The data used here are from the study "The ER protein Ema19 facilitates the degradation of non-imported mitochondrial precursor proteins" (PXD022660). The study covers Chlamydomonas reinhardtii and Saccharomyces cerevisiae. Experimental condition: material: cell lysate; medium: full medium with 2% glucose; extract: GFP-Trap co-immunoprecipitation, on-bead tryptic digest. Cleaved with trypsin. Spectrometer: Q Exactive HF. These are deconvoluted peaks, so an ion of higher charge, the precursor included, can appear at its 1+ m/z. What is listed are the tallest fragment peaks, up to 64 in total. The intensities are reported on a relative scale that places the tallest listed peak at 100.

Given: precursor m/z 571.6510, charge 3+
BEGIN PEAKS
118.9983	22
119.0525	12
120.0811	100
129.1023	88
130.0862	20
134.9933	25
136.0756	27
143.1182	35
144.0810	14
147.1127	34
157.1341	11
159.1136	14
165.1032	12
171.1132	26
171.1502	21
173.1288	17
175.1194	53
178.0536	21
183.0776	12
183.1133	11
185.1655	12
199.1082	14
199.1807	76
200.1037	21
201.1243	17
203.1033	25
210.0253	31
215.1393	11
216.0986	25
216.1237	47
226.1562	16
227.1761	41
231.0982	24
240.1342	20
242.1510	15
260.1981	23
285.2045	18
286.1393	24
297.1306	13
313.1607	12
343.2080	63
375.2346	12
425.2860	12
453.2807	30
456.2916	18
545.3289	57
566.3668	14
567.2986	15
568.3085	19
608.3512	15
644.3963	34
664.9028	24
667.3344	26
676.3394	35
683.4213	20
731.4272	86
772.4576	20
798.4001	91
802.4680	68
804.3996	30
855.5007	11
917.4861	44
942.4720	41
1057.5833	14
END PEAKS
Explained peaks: 147.1127 [y1]; 260.1981 [y2]; 545.3289 [y5]; 644.3963 [y6]; 731.4272 [y7]; 802.4680 [y8]; 231.0982 [b2]; 286.1393 [b5 2+]; 798.4001 [b8]; 129.1023 [y1-H2O]; 130.0862 [y1-NH3]; 203.1033 [a2]; 453.2807 [int. PKGGI]; 566.3668 [int. PKGGII]
Leading candidate: TEDPKGGIIASVGDILK
How sure: 0.99
Could also be: none close
Chemical formula: C75H129N19O26
Error: -2.6 ppm
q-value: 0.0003
Protein match: Nucleoporin NDC1 (NDC1, P32500)
Protein positions: 537-553
Observed mass: 1711.931 Da